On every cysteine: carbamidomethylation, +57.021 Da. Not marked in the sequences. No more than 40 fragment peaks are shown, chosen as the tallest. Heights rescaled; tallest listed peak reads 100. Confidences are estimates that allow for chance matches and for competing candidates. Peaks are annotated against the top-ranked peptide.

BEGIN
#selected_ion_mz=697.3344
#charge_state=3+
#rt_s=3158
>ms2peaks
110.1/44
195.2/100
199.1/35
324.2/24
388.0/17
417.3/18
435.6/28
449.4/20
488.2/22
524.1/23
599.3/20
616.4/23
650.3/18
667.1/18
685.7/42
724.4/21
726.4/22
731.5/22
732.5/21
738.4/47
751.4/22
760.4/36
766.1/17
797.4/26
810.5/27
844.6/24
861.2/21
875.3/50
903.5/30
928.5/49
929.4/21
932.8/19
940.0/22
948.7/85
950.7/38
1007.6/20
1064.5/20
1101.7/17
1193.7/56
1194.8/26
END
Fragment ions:
y3 417.3
y5 616.4
y6 731.5
y7 844.6
y8 1007.6
y10 1193.7
y15^2 875.3
y16^2 948.7
b2 195.2
b7 760.4
b8^2 449.4
y5-NH3 599.3
b3-H2O 324.2
imm. H 110.1
y10+i 1194.8
Putative IDs:
#1 GHFGVVYHGEYIDQAQNR (high, 99%)
Modifications: none | Molecular formula: C93H132N28O28 | Error: +2.3 ppm | Backbone bonds with an ion: 9 of 17 | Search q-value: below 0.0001 | Protein match: Macrophage-stimulating protein receptor (MST1R, Q04912) | Residues whose order the peaks leave open: G1-H2, G4-Y7, G9-E10, Q14-A15, Q16-R18

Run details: The sample is from Homo sapiens. The protease here was trypsin. Spectra were recorded on Orbitrap Eclipse using HCD fragmentation. Fragment m/z values are accurate only to about 0.5.